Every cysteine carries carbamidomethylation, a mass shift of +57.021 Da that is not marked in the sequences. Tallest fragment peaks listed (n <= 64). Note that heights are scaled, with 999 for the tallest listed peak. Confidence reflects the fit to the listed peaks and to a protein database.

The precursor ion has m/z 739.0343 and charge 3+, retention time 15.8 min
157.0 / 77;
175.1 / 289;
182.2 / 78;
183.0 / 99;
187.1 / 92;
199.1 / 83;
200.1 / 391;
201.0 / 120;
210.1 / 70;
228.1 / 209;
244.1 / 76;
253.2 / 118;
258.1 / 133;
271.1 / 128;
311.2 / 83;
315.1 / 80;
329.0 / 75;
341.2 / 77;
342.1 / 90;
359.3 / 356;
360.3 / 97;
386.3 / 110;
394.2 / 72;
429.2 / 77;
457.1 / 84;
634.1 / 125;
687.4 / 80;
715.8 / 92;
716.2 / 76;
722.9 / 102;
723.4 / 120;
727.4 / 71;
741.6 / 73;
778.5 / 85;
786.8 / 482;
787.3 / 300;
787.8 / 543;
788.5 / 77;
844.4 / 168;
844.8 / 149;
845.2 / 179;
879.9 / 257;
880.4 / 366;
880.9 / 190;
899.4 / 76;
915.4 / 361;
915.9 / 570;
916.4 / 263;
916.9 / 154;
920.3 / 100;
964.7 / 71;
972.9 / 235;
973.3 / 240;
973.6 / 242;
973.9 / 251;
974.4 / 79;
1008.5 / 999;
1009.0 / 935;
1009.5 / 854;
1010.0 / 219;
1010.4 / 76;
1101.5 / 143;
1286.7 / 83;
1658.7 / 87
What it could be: {"AKADAADQAALAARQECDIAR": 0.99}
Mods: only the fixed ones
Chemical formula: C89H151N31O33S
Calculated monoisotopic mass: 2214.0811 Da
Explained intensity: 44%
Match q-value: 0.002
Protein match: Junctophilin-1 (JPH1, Q9HDC5)
Protein positions: 386-406
Annotated peaks: 157.0 [y1-H2O+] | 175.1 [y1+] | 182.2 [b2-H2O+] | 183.0 [b2-NH3+] | 200.1 [b2+] | 228.1 [y2-H2O+] | 253.2 [b3-H2O+] | 271.1 [b3+] | 341.2 [y3-H2O+] | 342.1 [y3-NH3+] | 359.3 [y3+] | 360.3 [y3+ M+1] | 386.3 [b4+ or b8++] | 457.1 [b5+ or b10++] | 634.1 [y5+] | 687.4 [y12++] | 722.9 [y13++] | 727.4 [b15++] | 786.8 [y14++] | 844.4 [y15++] | 880.4 [y16++] | 915.9 [y17++] | 920.3 [b18-H2O++ or b18-NH3++] | 973.3 [y18++] | 1008.5 [y19++] | 1101.5 [y9-NH3+]

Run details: Derived from Homo sapiens. Digestion was done with trypsin. Instrument: Orbitrap Fusion Lumos; fragmentation: HCD. Low-resolution MS/MS; allow 0.5 m/z on fragment masses.